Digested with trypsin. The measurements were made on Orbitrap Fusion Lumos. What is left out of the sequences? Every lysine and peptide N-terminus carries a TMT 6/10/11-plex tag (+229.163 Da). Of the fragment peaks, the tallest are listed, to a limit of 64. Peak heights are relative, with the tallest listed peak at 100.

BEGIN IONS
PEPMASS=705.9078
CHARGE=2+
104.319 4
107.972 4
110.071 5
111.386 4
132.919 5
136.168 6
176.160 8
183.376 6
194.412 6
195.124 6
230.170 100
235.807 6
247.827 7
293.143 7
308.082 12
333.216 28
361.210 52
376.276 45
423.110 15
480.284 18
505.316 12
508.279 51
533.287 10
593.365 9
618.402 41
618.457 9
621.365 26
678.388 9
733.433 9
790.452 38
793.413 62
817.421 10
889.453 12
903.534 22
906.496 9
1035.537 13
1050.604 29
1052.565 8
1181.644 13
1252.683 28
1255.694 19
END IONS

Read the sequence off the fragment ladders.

The uncharged mass of the precursor at m/z 705.9078 (2+) is 1409.801 Da.

y-ion series, C-terminus onward, starting at 19.018 (water plus a proton):
y1 376.276: +357.258 = K(+229.16)
y2 505.316: +129.040 = E
y3 618.402: +113.086 = L/I
y4 733.433: +115.031 = D
y5 790.452: +57.019 = G
y6 903.534: +113.082 = L/I
y7 1050.604: +147.070 = F
Step from the final y ion to the whole peptide (MH+): 360.20 = M with the terminal +229.16

We read the b series from the N-terminus, starting from a proton (1.007):
b1 361.210: +360.203 = M with the terminal +229.16
b2 508.279: +147.069 = F
b3 621.365: +113.086 = L/I
b4 678.388: +57.023 = G
b5 793.413: +115.025 = D
b6 906.496: +113.083 = L/I
b7 1035.537: +129.041 = E
The gap from the last b ion to the whole peptide (MH+, less water) is 357.26, which corresponds to K(+229.16)

The peptide matched here is MFIGDLEK; its mass is calculated as 1409.799 Da. The ladders do not distinguish L from I.

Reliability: very high
Assigned peaks: tag ion (230.17) | a1 (333.22) | b1 (361.21) | y1 (376.28) | a2 (480.28) | y2 (505.32) | b2 (508.28) | a3 (593.37) | y3 (618.40) | b3 (621.37) | b4 (678.39) | y4 (733.43) | y5 (790.45) | b5 (793.41) | y6 (903.53) | b6 (906.50) | b7 (1035.54) | y7 (1050.60)